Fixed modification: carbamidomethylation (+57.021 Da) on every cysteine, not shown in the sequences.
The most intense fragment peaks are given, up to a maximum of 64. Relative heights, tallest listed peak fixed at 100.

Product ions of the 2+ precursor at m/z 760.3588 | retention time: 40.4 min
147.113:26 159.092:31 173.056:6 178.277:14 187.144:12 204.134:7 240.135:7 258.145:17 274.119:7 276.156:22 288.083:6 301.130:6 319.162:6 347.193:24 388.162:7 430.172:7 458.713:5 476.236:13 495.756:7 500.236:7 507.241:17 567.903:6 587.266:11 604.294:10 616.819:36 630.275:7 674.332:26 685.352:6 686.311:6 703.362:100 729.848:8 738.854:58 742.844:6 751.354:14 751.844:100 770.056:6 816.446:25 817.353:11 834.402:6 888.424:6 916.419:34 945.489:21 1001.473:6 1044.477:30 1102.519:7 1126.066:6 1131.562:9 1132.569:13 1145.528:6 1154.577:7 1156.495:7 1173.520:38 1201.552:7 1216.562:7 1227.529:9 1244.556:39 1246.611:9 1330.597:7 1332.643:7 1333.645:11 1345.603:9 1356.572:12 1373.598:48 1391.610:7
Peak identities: 147.113 (y(1)), 276.156 (y(2)), 347.193 (y(3)), 476.236 (y(4)), 604.294 (y(5)), 703.362 (y(6)), 834.402 (y(7)), 495.756 (y(8)(2+)), 616.819 (y(10)(2+)), 674.332 (y(11)(2+)), 173.056 (b(1)), 288.083 (b(2)), 686.311 (b(5)), 817.353 (b(6)), 916.419 (b(7)), 458.713 (b(7)(2+)), 1044.477 (b(8)), 1173.520 (b(9)), 587.266 (b(9)(2+)), 1244.556 (b(10)), 1373.598 (b(11)), 258.145 (y(2)-18), 685.352 (y(6)-18), 1102.519 (y(9)-17), 1156.495 (b(9)-17), 1227.529 (b(10)-17), 1356.572 (b(11)-17), 888.424 (a(7)), 1145.528 (a(9)), 1216.562 (a(10)), 1345.603 (a(11)), 751.354 (prec-18(2+)), 751.844 (prec-17(2+))
Likeliest peptide: [+43.0058]-EDIERMVQEAEK (good)
Modified residues: carbamylation on the N-terminus; Molecular formula: C61H102N18O25S; Calculated monoisotopic mass: 1518.6984 Da; Error: +3.0 ppm; Explained intensity: 67%; Backbone bonds with an ion: 10 of 11; Precursor neutral mass: 1518.703 Da; Stretches of unproven order: I3-E4

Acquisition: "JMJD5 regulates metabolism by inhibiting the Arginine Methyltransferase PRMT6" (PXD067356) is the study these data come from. The study's record names Homo sapiens and Mus musculus. Recorded for this sample: genotype: JMJD5 catalytically dead mutant. Protease used: trypsin. For these measurements the instrument was Orbitrap Fusion Lumos and fragmentation was done by HCD.